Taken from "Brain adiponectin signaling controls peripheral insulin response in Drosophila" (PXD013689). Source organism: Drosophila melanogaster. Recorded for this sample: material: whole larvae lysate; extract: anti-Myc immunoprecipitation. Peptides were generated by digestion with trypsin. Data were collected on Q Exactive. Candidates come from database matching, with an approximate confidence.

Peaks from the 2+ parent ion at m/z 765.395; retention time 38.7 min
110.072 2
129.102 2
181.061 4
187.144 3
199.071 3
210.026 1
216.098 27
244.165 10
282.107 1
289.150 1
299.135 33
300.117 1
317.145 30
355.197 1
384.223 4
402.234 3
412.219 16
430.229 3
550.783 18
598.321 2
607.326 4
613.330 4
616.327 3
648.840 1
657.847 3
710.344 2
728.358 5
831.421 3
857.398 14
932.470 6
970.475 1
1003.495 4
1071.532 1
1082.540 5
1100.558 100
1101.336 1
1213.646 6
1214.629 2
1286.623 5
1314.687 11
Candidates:
* SQTLPATSQKDEPK [secure]
Mods: none | Elemental formula: C64H108N18O25 | Cleavages seen: 8 of 13 | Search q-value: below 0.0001 | Measured neutral mass: 1528.775 Da | Order taken from the database: S1-Q2, S8-Q9, K10-E12, P13-K14
Marked peaks: y1-H2O (129.10), b2-NH3 (199.07), b2 (216.10), y2 (244.17), a3 (289.15), b3-H2O (299.14), b3-NH3 (300.12), b3 (317.15), y3-H2O (355.20), a4 (402.23), b4-H2O (412.22), b4 (430.23), y10(2+) (550.78), b6 (598.32), y11(2+) (607.33), int(PATSQK) (613.33), y5 (616.33), y12-H2O(2+) (648.84), y12(2+) (657.85), y7 (831.42), y8 (932.47), y9 (1003.50), y10-H2O (1082.54), y10 (1100.56), y11 (1213.65), b12 (1286.62), y12 (1314.69)